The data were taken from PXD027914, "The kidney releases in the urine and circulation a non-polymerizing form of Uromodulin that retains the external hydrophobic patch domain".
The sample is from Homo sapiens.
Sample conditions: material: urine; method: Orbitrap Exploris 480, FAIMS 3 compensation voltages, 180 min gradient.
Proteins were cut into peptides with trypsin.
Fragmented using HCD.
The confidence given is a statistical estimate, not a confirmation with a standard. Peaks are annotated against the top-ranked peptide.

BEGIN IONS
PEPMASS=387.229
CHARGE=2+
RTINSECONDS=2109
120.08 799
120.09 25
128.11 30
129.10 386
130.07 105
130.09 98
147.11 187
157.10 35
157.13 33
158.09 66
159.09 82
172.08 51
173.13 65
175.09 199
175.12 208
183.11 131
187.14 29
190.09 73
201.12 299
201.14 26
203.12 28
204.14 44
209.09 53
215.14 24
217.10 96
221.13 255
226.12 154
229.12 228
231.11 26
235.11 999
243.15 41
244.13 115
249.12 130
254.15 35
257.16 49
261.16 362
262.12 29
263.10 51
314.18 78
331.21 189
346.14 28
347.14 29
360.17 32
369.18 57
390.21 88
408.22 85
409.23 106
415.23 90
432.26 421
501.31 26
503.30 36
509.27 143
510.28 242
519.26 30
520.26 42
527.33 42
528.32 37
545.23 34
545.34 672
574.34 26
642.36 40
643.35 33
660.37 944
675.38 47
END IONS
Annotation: 660.37 is y6+, 545.34 is y5+, 432.26 is y4+, 201.12 is a2+, 229.12 is b2+, 175.12 is y1+, 331.21 is y3+, 415.23 is y4-NH3+, 314.18 is y3-NH3+, 158.09 is y1-NH3+, 257.16 is y2-NH3+, 527.33 is y5-H2O+, 528.32 is y5-NH3+
What it could be: {"IDITGVR": "very high"}
Modified residues: none; Chemical formula: C33H60N10O11; Taxon: Homo sapiens; Termini: one end was not made by the enzyme; Residues whose order the peaks leave open: G5-V6